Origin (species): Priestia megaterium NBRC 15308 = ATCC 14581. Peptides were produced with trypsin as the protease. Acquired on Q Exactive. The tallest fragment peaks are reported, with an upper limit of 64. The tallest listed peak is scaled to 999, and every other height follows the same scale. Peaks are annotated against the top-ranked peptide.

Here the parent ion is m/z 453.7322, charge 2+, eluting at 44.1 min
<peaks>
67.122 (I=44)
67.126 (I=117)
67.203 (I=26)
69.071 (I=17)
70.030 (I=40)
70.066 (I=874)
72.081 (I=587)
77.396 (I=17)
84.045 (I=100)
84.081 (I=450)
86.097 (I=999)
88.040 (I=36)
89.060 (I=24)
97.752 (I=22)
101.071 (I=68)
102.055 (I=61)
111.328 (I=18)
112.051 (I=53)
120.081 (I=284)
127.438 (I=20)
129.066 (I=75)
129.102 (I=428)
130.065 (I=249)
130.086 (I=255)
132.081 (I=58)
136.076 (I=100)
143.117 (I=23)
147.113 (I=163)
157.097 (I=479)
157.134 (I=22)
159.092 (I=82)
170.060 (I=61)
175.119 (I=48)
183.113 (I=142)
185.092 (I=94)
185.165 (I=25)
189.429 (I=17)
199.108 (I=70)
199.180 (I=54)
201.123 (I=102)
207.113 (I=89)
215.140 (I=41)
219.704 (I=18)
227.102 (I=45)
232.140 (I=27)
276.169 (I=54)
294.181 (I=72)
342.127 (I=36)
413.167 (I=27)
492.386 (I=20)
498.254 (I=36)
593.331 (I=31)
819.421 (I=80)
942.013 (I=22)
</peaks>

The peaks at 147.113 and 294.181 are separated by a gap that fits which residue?
A residue mass of 147.068, that of phenylalanine (F), matches the observed gap of 147.068.

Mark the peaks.
147.113 is y1 +K, 294.181 is y2 +F, 593.331 is y5 +DAL, 819.421 is y7 +PE, 185.092 is b2 +SP, 129.102 is y1-H2O, 130.086 is y1-NH3, 276.169 is y2-H2O, 157.097 is a2, 199.108 is int. PE-CO, 227.102 is int. PE, 342.127 is int. PED, 413.167 is int. PEDA, 70.066 is immonium P, 84.045 is immonium E-H2O, 84.081 is immonium K-NH3, 86.097 is immonium L/I, 88.040 is immonium D, 102.055 is immonium E, 120.081 is immonium F

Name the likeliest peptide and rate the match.
SPEDALFK (98%)

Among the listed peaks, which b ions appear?
b2.

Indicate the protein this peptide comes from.
Ribonuclease HII (rnhB, A0A0B6AYR0), residues 17 to 24.

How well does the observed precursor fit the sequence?
The computed m/z is 453.7320; the error is therefore +0.4 ppm.